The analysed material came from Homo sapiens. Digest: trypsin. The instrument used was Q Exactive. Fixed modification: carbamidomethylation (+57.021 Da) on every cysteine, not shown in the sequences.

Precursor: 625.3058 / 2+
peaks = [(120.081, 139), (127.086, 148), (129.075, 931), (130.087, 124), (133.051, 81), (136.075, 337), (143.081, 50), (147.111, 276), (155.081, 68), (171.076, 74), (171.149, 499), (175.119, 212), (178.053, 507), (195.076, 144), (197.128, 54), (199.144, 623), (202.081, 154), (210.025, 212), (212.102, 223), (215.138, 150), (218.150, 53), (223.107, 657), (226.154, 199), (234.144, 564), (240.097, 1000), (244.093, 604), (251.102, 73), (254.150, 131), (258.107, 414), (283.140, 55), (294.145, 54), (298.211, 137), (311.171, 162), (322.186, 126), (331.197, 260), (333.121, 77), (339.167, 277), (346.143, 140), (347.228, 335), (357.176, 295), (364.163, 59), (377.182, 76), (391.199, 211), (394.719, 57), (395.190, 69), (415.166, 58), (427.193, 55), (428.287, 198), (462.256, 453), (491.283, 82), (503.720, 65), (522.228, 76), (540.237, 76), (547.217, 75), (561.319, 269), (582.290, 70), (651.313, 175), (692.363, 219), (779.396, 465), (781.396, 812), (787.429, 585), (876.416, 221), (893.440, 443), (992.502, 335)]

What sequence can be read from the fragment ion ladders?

A neutral mass of 1248.597 Da follows from the precursor at m/z 625.3058 with charge 2+.

The y ladder begins at 19.018 (water plus a proton) and is read from the C-terminus:
y1 147.111: +128.093 = K
y2 234.144: +87.033 = S
y3 347.228: +113.084 = L/I
y4 462.256: +115.028 = D
y5 561.319: +99.063 = V
y6 692.363: +131.044 = M
y7 779.396: +87.033 = S
y8 893.440: +114.044 = N
y9 992.502: +99.062 = V
Mass difference, last y ion to MH+: 257.10 = a gap that fits A + W, or C(+57.02) + P, or E + Q (order open)

b series from the N-terminal end, starting value H+ (1.007):
b2 258.107: +257.100 = a gap that fits A + W, or C(+57.02) + P, or E + Q (order open)
b3 357.176: +99.069 = V

Sequence with mass gaps: [gap 257.100]VNSMVDLSK. Mass does not tell L from I, so L stands for either.

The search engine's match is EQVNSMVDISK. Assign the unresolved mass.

The gap of 257.100 is EQ, calculated 257.101.
Total: 1248.602 Da calculated, 1248.597 Da from the precursor.

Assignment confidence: 0.99
Fragment matches: 240.10: b2-H2O; 234.14: y2; 779.40: y7; 462.26: y4; 893.44: y8; 258.11: b2; 347.23: y3; 992.50: y9; 357.18: b3; 339.17: b3-H2O; 147.11: y1; 561.32: y5; 876.42: y8-NH3; 692.36: y6; 346.14: internal-MVD; 130.09: y1-NH3; 333.12: internal-NSM; 540.24: b5-H2O